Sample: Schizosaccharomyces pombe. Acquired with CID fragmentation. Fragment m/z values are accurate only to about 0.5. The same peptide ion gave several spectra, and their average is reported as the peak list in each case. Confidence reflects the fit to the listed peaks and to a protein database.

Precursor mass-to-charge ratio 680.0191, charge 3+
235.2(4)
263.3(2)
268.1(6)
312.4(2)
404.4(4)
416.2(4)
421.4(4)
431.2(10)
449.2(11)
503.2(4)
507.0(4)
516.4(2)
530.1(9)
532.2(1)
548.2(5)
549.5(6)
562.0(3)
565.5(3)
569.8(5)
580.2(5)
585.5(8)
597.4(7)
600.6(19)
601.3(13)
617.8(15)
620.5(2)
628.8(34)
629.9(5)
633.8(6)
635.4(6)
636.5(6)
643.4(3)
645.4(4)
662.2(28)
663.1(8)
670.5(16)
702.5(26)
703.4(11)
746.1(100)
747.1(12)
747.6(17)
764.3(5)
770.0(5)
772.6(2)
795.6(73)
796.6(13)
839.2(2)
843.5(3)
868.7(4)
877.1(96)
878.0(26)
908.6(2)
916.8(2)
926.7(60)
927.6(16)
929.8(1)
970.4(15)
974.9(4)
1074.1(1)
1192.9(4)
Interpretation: VSVYVSFGGLLM(ox)AIEGSHR, firm, 99%
Share of listed intensity explained: 60%
Protein match: DNA-directed RNA polymerases I, II, and III subunit RPABC3 (rpb8, Q92399)
Protein's organism: Schizosaccharomyces pombe
Interpreted peaks: 268.1 b3-H2O; 431.2 b4-H2O; 449.2 b4; 548.2 b5; 562.0 b11(2+); 600.6 y11(2+); 628.8 y12(2+); 702.5 y13(2+); 746.1 y14(2+); 764.3 b7-H2O; 795.6 y15(2+); 877.1 y16(2+); 926.7 y17(2+); 970.4 y18(2+)